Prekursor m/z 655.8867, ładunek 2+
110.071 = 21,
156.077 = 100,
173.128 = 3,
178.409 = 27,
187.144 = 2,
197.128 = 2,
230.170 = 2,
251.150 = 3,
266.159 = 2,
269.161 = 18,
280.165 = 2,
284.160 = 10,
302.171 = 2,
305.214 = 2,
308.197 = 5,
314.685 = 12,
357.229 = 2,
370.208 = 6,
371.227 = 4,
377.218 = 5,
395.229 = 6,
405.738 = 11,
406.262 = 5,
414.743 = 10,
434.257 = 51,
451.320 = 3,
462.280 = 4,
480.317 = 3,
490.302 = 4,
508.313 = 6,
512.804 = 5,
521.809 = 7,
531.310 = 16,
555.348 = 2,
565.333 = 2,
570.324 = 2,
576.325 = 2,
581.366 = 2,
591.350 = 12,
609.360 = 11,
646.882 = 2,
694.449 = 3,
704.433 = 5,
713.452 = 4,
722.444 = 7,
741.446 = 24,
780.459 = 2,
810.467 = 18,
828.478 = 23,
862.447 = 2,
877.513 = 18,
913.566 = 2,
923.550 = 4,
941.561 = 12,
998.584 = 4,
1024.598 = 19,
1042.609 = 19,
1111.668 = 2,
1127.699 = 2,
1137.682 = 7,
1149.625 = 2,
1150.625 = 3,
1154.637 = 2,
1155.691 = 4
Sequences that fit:
* [TMTpro]-EPPLSLTIH, 0.99
Chemical formula: C54[13C]7H100N12[15N]2O17
Theoretical neutral mass: 1309.7566 Da
Share of listed intensity explained: 73%
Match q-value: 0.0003
Protein match: Interleukin enhancer-binding factor 3 (ILF3, Q12906)
Location: 162-170
Peptide ends: one end was not made by the enzyme
Residues the ladder does not order: P3-L4
Fragment ions: y1 +H (156.077); y2 +I (269.161); y3 +T (370.208); y5 +SL (570.324); y7 +PL (780.459); y8 +P (877.513); b1 +[TMTpro]-E (434.257); b2 +P (531.310); b4 +PL (741.446); b5 +S (828.478); b6 +L (941.561); b7 +T (1042.609); b8 +I (1155.691); y2-H2O (251.150); b5-H2O (810.467); b6-H2O (923.550); b7-H2O (1024.598); b8-H2O (1137.682); a1 (406.262); a4 (713.452); a6 (913.566); a8 (1127.699); p-H2O++ (646.882); SLT-H2O internal (284.160); SLT internal (302.171); PPL internal (308.197); PPLS internal (395.229); PPLSL internal (508.313); PPLSLT internal (609.360); immonium H (110.071); whole tag (305.214)

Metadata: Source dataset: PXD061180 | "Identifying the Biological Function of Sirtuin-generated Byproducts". The biological material was derived from Homo sapiens. Sample details: strain: HCT116; material: cell lysate; extract: soluble fraction after 48-58 °C heat gradient; multiplexed treatments: water control, O-acetyl-ADP-ribose, ADP-ribose, nicotinamide, NAD, AMP (1 mM each). Proteolytic enzyme: trypsin. Acquisition details: instrument Orbitrap Fusion Lumos, fragmentation HCD.